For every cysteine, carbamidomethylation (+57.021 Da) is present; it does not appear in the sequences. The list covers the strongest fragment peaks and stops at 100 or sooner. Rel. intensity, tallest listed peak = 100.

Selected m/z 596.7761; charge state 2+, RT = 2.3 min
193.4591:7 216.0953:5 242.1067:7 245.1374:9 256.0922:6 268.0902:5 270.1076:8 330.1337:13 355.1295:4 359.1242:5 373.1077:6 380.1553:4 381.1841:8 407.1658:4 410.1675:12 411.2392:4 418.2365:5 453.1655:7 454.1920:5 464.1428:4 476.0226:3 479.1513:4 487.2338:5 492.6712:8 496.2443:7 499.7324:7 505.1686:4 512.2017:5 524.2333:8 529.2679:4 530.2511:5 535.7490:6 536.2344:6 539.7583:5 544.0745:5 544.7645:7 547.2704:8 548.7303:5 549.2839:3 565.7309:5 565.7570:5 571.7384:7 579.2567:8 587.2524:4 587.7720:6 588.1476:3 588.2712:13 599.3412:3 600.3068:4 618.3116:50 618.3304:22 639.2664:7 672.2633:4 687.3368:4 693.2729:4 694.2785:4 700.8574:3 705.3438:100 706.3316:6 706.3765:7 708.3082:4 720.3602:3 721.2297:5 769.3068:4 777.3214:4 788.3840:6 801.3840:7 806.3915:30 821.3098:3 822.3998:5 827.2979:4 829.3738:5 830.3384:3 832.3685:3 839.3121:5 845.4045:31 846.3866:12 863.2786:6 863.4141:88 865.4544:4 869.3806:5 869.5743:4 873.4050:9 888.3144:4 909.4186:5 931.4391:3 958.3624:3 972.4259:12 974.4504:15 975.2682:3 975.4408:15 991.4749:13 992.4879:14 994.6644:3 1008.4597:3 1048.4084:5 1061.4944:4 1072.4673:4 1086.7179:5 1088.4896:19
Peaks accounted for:
418.2365 y4+
547.2704 y5+ +E
618.3116 y6+ +A
705.3438 y7+ +S
806.3915 y8+ +T
863.4141 y9+ +G
991.4749 y10+ +Q
496.2443 y10++
539.7583 y11++ +S
330.1337 b3+ +NSQ
529.2679 y5-H2O+
530.2511 y5-NH3+
600.3068 y6-H2O+
687.3368 y7-H2O+
788.3840 y8-H2O+
845.4045 y9-H2O+
846.3866 y9-NH3+
974.4504 y10-NH3+
487.2338 y10-H2O++
1061.4944 y11-NH3+
587.7720 parent-H2O++
588.2712 parent-NH3++
216.0953 internal SQ
Top candidate: NSQGTSAEGSVR
Estimated probability: 99%
Modifications: none | Calculated monoisotopic mass: 1191.5480 Da | Share of listed intensity explained: 49% | Cleavages seen: 8 of 11 | Order not shown by the fragments: G9-R12

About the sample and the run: The sample under study is from Mus musculus. Protein digestion was performed with trypsin. These spectra were measured on timsTOF Pro.